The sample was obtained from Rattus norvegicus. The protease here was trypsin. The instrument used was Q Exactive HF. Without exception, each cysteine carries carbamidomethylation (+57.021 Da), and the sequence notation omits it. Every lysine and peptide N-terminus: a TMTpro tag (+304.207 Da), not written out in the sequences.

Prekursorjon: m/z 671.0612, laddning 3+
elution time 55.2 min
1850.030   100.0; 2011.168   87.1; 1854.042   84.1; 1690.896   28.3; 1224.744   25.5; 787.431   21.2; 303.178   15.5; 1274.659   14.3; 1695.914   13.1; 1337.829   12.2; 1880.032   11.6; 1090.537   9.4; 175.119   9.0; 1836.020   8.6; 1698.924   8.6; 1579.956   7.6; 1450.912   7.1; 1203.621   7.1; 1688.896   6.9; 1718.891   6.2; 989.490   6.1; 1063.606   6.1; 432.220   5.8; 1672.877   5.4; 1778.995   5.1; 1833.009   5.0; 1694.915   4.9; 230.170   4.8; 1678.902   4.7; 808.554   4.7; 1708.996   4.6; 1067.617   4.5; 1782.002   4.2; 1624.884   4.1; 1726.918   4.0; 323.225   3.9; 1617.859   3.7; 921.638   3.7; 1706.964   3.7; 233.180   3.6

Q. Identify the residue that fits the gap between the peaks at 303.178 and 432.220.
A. The spacing comes out at 129.042. That corresponds to glutamate (E), residue mass 129.043.

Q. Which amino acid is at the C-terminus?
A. Arginine, written R.

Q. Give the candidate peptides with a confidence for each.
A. KALTSDILEEQR (99%)

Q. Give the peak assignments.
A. y1 (175.12); y2 (303.18); y3 (432.22); y6 (787.43); y8 (989.49); y9 (1090.54); y10 (1203.62); y11 (1274.66); b2 (808.55); b3 (921.64); b6 (1224.74); b7 (1337.83); b8 (1450.91); b9 (1579.96); b10 (1709.00); parent (2011.17)

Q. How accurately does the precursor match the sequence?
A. With a calculated m/z of 671.0608, the error comes to +0.6 ppm.

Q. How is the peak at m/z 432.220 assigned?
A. The ion y3 accounts for m/z 432.220: the last 3 residues (EQR), charge 1+.

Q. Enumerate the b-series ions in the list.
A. b2, b3, b6, b7, b8, b9 and b10.

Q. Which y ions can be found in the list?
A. y1, y2, y3, y6, y8, y9, y10 and y11.